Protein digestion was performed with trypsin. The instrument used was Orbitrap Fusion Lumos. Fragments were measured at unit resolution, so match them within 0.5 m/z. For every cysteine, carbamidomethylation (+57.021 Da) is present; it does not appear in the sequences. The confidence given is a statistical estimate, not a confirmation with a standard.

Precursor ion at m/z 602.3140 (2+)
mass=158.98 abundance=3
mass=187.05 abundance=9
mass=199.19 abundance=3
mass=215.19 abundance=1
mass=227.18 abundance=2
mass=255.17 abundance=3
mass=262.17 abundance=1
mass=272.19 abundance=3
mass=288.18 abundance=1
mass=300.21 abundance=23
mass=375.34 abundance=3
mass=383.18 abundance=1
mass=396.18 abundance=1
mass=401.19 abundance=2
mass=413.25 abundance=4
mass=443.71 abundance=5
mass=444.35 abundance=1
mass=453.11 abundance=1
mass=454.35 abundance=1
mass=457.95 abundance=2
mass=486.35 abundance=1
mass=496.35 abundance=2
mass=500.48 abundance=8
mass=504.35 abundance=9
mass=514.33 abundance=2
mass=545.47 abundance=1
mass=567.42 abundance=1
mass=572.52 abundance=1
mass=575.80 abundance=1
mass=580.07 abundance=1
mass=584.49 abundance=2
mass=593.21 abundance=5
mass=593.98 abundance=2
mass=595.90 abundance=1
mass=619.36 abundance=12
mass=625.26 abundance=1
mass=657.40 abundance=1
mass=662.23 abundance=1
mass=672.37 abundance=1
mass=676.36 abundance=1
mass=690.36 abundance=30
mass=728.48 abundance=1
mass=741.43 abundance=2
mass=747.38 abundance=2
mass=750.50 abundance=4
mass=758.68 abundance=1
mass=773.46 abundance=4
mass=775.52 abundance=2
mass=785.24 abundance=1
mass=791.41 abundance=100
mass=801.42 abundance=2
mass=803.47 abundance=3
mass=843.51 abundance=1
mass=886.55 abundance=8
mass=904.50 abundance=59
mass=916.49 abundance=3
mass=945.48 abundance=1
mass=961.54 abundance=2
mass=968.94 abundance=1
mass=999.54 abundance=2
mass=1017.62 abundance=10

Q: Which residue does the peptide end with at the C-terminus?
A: Arginine [R].

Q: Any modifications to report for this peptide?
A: No, none to report.

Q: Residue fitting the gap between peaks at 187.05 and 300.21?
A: Spacing 113.16 -> leucine or isoleucine (L/I), residue mass 113.08.

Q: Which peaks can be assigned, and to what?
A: 158.98 a2, 187.05 b2, 272.19 a3, 300.21 b3, 375.34 y3, 413.25 b4, 443.71 y8-18(2+), 500.48 y9-18(2+), 504.35 y4, 593.21 precursor-18(2+), 619.36 y5, 690.36 y6, 773.46 y7-18, 791.41 y7, 886.55 y8-18, 904.50 y8, 1017.62 y9

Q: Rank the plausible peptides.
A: DALLTADELSR 0.99

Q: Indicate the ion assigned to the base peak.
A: m/z 791.41 = y7; the last 7 residues (TADELSR), charge 1+.

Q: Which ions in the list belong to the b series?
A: b2, b3 and b4.

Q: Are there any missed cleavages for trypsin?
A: No site was missed.